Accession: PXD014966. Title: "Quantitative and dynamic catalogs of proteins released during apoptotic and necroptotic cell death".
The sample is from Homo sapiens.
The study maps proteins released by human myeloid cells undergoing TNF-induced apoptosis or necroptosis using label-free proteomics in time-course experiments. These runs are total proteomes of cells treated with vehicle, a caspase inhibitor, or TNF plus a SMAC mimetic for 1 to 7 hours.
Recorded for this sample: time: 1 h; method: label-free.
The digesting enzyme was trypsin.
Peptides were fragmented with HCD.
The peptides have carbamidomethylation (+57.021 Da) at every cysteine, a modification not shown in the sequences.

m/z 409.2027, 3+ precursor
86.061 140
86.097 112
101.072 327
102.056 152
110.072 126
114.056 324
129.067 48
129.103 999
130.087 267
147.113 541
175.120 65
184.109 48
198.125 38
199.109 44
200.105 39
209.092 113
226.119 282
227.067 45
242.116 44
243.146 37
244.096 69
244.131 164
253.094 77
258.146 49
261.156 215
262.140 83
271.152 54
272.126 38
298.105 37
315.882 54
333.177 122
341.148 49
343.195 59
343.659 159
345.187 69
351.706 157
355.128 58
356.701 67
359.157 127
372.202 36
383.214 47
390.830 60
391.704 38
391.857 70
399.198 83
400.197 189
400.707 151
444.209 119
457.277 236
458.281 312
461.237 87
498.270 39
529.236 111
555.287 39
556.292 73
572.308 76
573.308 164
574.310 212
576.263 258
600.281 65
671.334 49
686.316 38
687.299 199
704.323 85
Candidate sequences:
1. RNEEAQVHDK - secure
Chemical formula: C49H80N18O19
Bond coverage: 8 of 9
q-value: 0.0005
Species: Homo sapiens
Precursor neutral mass: 1224.586 Da
Residues whose order the peaks leave open: R1-N2
Ion assignments: 147.11 [y1]; 262.14 [y2]; 399.20 [y3]; 200.11 [y3^2]; 498.27 [y4]; 271.15 [b2]; 400.20 [b3]; 529.24 [b4]; 600.28 [b5]; 129.10 [y1-H2O]; 130.09 [y1-NH3]; 244.13 [y2-H2O]; 372.20 [a3]; 101.07 [imm Q]; 102.06 [imm E]; 110.07 [imm H]